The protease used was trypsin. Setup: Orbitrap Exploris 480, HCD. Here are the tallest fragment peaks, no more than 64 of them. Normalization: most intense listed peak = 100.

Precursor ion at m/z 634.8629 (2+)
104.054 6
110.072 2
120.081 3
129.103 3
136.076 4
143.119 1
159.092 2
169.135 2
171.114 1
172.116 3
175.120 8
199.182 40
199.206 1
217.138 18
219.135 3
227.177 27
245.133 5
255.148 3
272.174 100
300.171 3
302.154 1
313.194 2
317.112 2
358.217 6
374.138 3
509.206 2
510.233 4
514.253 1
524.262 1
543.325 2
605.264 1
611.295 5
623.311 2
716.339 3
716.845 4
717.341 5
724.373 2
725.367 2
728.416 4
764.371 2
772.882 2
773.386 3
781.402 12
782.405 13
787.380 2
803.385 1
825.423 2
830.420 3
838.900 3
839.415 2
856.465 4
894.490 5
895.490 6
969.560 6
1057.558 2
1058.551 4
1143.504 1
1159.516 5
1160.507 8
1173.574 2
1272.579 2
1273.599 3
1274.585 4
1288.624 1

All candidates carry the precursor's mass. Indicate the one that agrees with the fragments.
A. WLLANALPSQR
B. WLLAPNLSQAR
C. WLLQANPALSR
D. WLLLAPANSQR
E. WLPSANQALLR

C fits best. Matched ions (b and y): 4 for A, 5 for B, 7 for C, 4 for D and 3 for E.

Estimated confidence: 0.99
Assigned peaks: y1 175.12, y5 543.33, y7 728.42, y8 856.47, y9 969.56, b2 300.17, b8 894.49, y3-NH3 358.22, a2 272.17, imm(W) 159.09
Likely also present: LIMIGSNDYLGLSHDPR (3+, m/z 634.33): b2 227.18, y4 524.26, y5 611.30, y6 724.37, y7 781.40